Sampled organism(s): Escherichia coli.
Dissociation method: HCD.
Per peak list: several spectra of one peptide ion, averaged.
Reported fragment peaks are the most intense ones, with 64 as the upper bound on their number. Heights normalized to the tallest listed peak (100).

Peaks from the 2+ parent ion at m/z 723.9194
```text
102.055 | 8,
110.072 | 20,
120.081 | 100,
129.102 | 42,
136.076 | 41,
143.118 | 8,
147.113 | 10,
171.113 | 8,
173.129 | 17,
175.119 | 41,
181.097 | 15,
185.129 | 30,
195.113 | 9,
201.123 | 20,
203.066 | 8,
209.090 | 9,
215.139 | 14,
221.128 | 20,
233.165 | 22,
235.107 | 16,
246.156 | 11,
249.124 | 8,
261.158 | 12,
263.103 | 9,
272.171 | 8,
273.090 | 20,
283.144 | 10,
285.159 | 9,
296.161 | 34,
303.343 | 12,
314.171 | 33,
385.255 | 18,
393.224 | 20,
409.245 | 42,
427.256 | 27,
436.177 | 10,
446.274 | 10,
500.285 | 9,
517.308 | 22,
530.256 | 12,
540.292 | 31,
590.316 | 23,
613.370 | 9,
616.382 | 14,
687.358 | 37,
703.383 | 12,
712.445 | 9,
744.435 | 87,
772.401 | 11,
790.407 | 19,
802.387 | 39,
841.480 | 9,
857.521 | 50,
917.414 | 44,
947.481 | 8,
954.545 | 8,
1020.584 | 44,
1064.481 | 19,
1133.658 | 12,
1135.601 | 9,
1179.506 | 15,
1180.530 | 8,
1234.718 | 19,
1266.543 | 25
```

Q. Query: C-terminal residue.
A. Arginine, R.

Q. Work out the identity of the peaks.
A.
175.119  y1
446.274  y4
517.308  y5
616.382  y6
744.435  y8
857.521  y9
1020.584  y10
1133.658  y11
1234.718  y12
314.171  b3
427.256  b4
590.316  b5
500.285  y5-NH3
195.113  b2-H2O
296.161  b3-H2O
409.245  b4-H2O
185.129  a2
143.118  internal LG-CO
171.113  internal LG
173.129  internal VT-CO
201.123  internal VT
215.139  internal TL
136.076  imm(Y)

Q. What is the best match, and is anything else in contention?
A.
1. (+42.01)-AVTLYLGAVAATVR, probability 99%

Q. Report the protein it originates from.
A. Small ribosomal subunit protein uS2 (rpsB, P0A7V0), residues 209 to 222.

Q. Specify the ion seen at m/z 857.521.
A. Peak m/z 857.521 -> y9: the last 9 residues (LGAVAATVR), charge 1+.